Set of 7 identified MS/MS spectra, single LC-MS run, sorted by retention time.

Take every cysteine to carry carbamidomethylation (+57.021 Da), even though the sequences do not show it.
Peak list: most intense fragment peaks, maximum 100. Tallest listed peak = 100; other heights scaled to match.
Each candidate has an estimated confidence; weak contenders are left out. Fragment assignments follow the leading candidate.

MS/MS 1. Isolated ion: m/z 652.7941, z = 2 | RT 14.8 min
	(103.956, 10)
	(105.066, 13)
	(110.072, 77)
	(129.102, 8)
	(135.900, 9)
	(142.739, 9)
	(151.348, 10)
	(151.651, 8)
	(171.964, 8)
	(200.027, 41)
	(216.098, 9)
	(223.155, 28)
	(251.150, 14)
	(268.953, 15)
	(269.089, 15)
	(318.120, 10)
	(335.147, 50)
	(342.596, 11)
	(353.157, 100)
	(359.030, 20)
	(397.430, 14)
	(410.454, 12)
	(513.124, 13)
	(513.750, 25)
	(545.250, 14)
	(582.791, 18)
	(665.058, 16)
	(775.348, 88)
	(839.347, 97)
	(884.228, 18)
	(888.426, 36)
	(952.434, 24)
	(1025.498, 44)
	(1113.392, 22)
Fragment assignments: 353.157 (b3), 839.347 (y7), 775.348 (y7-CH4SO), 110.072 (H immonium), 335.147 (b3-H2O), 1025.498 (y9-CH4SO), 223.155 (internal HI-CO), 952.434 (y8), 545.250 (y9 2+), 251.150 (internal HI), 216.098 (b2), 129.102 (y1-H2O)
Candidate sequences:
#1 SQHIAEESM[Oxidation]EK (confidence 90%)
Theoretical neutral mass: 1303.5714 Da
Bond coverage: 3 of 10
Neutral mass: 1303.574 Da

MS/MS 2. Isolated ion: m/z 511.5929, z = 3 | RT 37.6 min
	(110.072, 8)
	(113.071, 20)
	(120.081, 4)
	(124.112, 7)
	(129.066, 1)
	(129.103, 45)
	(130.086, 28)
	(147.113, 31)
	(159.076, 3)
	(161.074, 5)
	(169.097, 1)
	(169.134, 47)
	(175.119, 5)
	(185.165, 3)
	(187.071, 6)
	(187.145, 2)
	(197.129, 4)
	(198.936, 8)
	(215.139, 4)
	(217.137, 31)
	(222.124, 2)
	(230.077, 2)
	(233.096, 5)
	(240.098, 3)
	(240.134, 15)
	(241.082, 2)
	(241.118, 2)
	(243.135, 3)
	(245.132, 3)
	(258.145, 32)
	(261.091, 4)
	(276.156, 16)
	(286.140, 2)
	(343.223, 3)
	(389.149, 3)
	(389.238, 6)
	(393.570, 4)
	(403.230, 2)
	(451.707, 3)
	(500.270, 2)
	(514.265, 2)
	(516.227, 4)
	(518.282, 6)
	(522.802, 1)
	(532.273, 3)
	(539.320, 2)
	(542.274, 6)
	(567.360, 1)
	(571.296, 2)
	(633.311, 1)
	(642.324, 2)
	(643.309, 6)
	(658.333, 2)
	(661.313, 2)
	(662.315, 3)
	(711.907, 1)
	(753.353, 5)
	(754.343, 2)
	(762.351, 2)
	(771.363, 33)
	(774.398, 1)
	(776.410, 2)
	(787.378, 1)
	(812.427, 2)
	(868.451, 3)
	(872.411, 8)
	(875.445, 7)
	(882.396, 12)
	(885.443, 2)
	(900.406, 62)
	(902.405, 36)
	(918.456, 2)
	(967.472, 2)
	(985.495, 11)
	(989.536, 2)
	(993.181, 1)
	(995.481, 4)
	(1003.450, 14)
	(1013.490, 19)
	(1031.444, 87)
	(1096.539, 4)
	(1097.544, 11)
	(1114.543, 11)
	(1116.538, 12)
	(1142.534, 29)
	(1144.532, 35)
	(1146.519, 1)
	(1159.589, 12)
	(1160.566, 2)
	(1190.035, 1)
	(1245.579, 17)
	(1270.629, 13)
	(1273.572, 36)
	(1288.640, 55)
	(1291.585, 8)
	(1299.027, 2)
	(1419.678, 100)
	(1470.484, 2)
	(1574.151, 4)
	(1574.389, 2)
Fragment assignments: 1419.678 (y11), 1288.640 (y10), 129.103 (y1-H2O), 1144.532 (b9), 258.145 (y2-H2O), 217.137 (a2), 147.113 (y1), 130.086 (y1-NH3), 276.156 (y2), 1270.629 (y10-H2O), 1116.538 (a9), 1159.589 (y9), 389.238 (y3), 518.282 (y4), 245.132 (b2), 389.149 (internal MEQ), 762.351 (y6), 514.265 (internal LRED), 500.270 (y4-H2O), 918.456 (y7), 571.296 (y9-H2O 2+), 633.311 (y5)
Candidate sequences:
#1 IMEQLREDEIEK (confidence 99%)
Theoretical neutral mass: 1531.7552 Da
Bond coverage: 10 of 11
Protein: Flagellar motor switch protein FliG (fliG, A0A0B7GV22)
Residues: 45-56
Neutral mass: 1531.757 Da

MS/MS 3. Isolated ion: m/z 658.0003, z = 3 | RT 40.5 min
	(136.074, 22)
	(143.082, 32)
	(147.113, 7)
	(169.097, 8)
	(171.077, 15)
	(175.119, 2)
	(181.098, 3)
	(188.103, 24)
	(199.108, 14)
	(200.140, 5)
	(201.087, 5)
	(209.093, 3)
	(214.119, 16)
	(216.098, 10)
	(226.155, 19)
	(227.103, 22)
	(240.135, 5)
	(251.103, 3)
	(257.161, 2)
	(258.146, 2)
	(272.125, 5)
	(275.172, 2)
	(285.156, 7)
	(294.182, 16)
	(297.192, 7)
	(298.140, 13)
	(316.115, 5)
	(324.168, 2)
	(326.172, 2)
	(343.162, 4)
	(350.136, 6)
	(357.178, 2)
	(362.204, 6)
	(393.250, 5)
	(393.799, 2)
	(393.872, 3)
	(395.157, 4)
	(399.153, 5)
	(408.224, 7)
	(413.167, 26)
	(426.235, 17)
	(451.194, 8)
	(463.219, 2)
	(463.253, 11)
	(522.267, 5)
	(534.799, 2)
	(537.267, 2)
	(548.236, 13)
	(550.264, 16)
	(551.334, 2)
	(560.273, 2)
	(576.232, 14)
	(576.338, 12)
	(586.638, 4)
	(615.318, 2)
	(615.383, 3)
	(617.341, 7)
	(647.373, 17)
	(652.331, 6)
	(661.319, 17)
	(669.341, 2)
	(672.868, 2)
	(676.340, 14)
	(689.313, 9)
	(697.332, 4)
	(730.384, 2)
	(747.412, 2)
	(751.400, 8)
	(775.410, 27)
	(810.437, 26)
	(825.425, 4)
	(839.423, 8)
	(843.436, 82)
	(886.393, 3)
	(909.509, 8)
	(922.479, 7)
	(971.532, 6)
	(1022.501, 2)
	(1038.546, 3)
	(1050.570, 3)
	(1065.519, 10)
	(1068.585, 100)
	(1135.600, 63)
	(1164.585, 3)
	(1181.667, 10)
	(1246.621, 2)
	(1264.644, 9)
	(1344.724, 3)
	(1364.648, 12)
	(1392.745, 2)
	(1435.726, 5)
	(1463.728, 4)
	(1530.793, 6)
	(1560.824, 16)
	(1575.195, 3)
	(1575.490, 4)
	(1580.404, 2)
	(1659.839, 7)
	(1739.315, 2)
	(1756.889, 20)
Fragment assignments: 1068.585 (y9), 843.436 (y7), 413.167 (internal PEAD), 188.103 (a2), 136.074 (Y immonium), 1756.889 (y15), 294.182 (y2), 550.264 (internal PESHV), 576.232 (internal PEADY), 676.340 (internal PKPESH), 298.140 (internal PEA), 1181.667 (y10), 216.098 (b2), 689.313 (internal PEADYL), 451.194 (internal PESH), 147.113 (y1), 285.156 (a3), 1659.839 (y14), 617.341 (y5), 1530.793 (y13), 350.136 (internal ADY), 971.532 (y8), 393.250 (y3), 316.115 (internal EAD), 697.332 (internal PESHVF), 825.425 (y7-H2O), 1344.724 (y11), 1050.570 (y9-H2O), 886.393 (b8-H2O), 463.219 (internal ADYL), 534.799 (y9 2+), 672.868 (y11 2+), 324.168 (internal SHV), 730.384 (y12 2+)
Candidate sequences:
#1 NTPEADYLPKPESHVFK (confidence 99%)
Theoretical neutral mass: 1970.9738 Da
Bond coverage: 13 of 16
Protein: Pyruvate:ferredoxin (Flavodoxin) oxidoreductase (nifJ, A0AAE6IUL6)
Residues: 947-963
Neutral mass: 1970.979 Da
Looks chimeric with: AAAAEPAKEPEVYALTSGAK, charge 3, m/z 658.68; its peaks: 143.082 (b2), 214.119 (b3), 275.172 (y3), 362.204 (y4), 463.253 (y5), 576.338 (y6), 647.373 (y7), 810.437 (y8), 839.423 (b9), 909.509 (y9), 1038.546 (y10), 1065.519 (b11), 1135.600 (y11), 1164.585 (b12), 1264.644 (y12), 1392.745 (y13), 1560.824 (y15)

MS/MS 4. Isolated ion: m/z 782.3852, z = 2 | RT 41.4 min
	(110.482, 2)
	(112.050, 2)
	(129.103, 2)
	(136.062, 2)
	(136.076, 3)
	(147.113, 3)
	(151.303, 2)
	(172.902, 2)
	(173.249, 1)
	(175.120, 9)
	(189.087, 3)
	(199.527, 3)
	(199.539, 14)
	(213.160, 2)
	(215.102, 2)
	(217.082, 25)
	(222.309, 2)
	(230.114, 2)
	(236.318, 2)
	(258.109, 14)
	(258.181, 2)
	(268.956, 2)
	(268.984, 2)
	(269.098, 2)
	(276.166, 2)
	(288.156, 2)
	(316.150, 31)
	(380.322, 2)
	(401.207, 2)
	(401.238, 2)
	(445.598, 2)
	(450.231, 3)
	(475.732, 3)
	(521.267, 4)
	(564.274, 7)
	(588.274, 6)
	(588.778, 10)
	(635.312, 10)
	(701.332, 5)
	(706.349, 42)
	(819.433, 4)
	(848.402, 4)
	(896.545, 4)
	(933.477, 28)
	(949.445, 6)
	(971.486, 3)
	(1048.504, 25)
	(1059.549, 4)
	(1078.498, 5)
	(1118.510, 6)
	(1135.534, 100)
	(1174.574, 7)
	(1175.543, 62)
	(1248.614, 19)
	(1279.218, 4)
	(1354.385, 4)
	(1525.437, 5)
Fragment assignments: 1135.534 (y11), 706.349 (y7), 316.150 (b3), 933.477 (y9), 1048.504 (y10), 217.082 (b2), 1248.614 (y12), 635.312 (y6), 175.120 (y1), 1118.510 (y11-NH3), 819.433 (y8), 521.267 (y5), 189.087 (a2), 450.231 (y4), 276.166 (y2), 288.156 (a3), 215.102 (internal DV), 213.160 (internal VI)
Candidate sequences:
#1 TDVISDNIANASSTR (confidence 99%)
Theoretical neutral mass: 1562.7536 Da
Bond coverage: 12 of 14
Protein: Flagellar basal-body rod protein FlgC (flgC, A0A0B7GTG2)
Residues: 21-35
Neutral mass: 1562.756 Da

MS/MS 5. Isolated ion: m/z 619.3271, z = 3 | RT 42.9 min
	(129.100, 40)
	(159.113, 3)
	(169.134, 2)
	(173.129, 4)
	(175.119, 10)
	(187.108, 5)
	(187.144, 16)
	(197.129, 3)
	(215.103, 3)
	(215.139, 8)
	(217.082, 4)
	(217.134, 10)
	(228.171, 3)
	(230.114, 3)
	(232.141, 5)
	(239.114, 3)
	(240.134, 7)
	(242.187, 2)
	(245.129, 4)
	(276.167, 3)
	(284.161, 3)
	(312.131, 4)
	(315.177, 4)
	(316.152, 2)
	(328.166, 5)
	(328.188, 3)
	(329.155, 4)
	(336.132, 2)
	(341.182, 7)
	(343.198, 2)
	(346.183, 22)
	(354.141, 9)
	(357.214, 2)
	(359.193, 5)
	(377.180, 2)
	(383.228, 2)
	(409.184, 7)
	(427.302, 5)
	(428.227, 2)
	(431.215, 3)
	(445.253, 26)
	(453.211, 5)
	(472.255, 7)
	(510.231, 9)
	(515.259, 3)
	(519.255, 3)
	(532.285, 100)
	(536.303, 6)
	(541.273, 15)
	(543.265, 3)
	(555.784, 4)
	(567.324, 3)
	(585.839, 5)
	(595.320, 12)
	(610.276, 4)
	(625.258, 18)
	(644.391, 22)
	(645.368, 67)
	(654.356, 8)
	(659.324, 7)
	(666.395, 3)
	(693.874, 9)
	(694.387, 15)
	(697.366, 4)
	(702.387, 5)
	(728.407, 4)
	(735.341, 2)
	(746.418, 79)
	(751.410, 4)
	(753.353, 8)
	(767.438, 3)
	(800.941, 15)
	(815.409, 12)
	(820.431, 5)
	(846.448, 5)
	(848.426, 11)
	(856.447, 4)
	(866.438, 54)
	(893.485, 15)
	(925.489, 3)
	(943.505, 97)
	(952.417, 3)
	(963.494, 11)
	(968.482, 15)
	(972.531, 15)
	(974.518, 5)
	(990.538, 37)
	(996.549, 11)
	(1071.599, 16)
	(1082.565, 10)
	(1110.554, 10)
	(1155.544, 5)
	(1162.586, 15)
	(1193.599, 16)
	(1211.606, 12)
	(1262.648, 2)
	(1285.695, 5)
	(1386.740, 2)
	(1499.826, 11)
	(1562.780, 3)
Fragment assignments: 532.285 (y5), 746.418 (y7), 645.368 (y6), 866.438 (b8), 990.538 (y9), 445.253 (y4), 346.183 (y3), 1193.599 (b11-H2O), 187.144 (internal TL-CO), 1162.586 (y11), 694.387 (b6), 893.485 (y8), 972.531 (y9-H2O), 1211.606 (b11), 595.320 (b5), 848.426 (b8-H2O), 963.494 (b9), 175.119 (y1), 1110.554 (b10), 1082.565 (a10), 217.134 (internal PF-CO), 354.141 (internal DTH), 215.139 (internal TL), 409.184 (internal HVGD), 453.211 (internal DTHV), 187.108 (internal SV), 728.407 (y7-H2O), 329.155 (y3-NH3), 697.366 (b13-H2O 2+), 751.410 (b7), 555.784 (b10 2+), 217.082 (internal DT), 245.129 (internal PF), 197.129 (internal TL-H2O), 515.259 (y5-NH3), 159.113 (internal SV-CO), 239.114 (internal TH), 567.324 (a5), 666.395 (a6), 357.214 (b3), 428.227 (y4-NH3), 336.132 (internal DTH-H2O), 242.187 (b2)
Candidate sequences:
#1 LKDTHVGDPFTLSVGNR (confidence 98%)
Theoretical neutral mass: 1854.9588 Da
Bond coverage: 13 of 16
Protein: Flagellar motor switch protein FliM (fliM, A0A0B7GXU4)
Residues: 286-302
Neutral mass: 1854.959 Da
Looks chimeric with: GSLTITDVKPSDMRPIK, charge 3, m/z 620.01; its peaks: 359.193 (b4), 644.391 (y5), 846.448 (y7), 943.505 (y8), 1071.599 (y9), 1285.695 (y11), 1386.740 (y12), 1499.826 (y13)

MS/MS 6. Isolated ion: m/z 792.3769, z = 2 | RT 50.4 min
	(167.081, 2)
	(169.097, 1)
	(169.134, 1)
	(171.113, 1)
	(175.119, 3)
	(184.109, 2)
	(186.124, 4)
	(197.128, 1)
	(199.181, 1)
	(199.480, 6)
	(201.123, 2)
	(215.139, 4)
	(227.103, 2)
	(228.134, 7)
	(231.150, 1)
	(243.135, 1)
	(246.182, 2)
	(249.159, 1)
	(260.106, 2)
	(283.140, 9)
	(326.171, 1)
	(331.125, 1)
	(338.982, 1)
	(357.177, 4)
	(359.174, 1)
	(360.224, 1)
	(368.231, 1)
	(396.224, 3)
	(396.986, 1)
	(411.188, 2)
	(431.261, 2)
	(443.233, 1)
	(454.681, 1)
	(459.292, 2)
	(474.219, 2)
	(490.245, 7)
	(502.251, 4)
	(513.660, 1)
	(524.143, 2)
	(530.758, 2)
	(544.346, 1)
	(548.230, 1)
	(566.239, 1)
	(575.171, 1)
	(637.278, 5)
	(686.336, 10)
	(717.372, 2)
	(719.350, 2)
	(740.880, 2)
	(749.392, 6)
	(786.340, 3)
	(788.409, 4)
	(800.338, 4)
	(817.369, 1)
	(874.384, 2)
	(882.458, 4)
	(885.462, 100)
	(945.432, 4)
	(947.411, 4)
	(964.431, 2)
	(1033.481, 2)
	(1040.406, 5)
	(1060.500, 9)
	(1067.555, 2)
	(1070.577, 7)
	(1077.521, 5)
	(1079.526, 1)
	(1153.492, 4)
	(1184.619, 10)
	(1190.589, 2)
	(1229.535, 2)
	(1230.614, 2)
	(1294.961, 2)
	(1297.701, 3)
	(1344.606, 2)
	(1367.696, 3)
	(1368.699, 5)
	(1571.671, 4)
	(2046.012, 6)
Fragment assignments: 1040.406 (b8), 1153.492 (b9), 431.261 (y4), 246.182 (y2), 544.346 (y5), 360.224 (y3)
Candidate sequences:
#1 KFEEMDEMIANVK (confidence 90%)
Theoretical neutral mass: 1582.7371 Da
Bond coverage: 4 of 12
Protein: Uncharacterized protein (FUT82_04485, A0A0B7GW31)
Residues: 711-723
Neutral mass: 1582.739 Da

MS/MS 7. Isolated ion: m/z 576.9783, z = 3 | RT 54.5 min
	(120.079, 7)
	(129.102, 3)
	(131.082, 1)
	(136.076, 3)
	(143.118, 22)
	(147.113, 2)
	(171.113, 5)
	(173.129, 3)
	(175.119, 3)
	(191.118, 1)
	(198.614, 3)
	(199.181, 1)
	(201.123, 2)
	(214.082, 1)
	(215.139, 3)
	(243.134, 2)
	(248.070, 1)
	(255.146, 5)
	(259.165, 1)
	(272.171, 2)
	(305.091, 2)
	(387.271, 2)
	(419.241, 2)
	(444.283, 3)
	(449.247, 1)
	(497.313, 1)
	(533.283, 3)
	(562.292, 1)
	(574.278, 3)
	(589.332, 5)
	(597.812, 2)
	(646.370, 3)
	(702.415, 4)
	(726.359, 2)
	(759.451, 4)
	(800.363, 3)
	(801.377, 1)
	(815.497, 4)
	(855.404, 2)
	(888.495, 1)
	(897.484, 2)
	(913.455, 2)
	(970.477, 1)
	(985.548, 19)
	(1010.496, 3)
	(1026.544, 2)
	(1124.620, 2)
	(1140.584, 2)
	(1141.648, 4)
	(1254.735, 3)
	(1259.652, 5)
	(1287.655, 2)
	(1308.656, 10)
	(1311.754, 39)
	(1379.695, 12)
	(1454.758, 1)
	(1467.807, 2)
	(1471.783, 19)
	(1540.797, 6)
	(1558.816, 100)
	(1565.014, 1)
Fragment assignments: 1558.816 (y13), 1311.754 (y11), 143.118 (a2), 985.548 (y8), 1471.783 (y12), 120.079 (F immonium), 1540.797 (y13-H2O), 255.146 (y2-NH3), 171.113 (b2), 1141.648 (y9), 759.451 (y6), 646.370 (y5), 533.283 (y4), 173.129 (internal IS-CO), 1254.735 (y10), 175.119 (y1), 215.139 (internal EI-CO), 272.171 (y2), 1124.620 (y9-NH3), 201.123 (internal IS), 305.091 (internal SCG), 419.241 (y3), 243.134 (internal EI), 248.070 (internal SC), 888.495 (y7), 970.477 (b9), 1454.758 (y12-NH3)
Candidate sequences:
#1 GISCGIRPEILNFPR (confidence 99%)
Theoretical neutral mass: 1727.9141 Da
Bond coverage: 13 of 14
Neutral mass: 1727.913 Da
Looks chimeric with: IGAQHHTAHGLANALLISDVIR, charge 4, m/z 577.57; its peaks: 387.271 (y3), 589.332 (y5), 702.415 (y6), 815.497 (y7), 1010.496 (b10), 1308.656 (b13), 1379.695 (b14)

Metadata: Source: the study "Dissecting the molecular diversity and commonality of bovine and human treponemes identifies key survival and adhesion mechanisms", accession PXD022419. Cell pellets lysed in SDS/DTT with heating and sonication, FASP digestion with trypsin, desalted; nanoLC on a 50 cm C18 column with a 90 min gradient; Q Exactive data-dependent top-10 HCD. Experimental condition: organism: Treponema phagedenis; material: cell pellet. The protease used was trypsin. Note that the instrument was Q Exactive.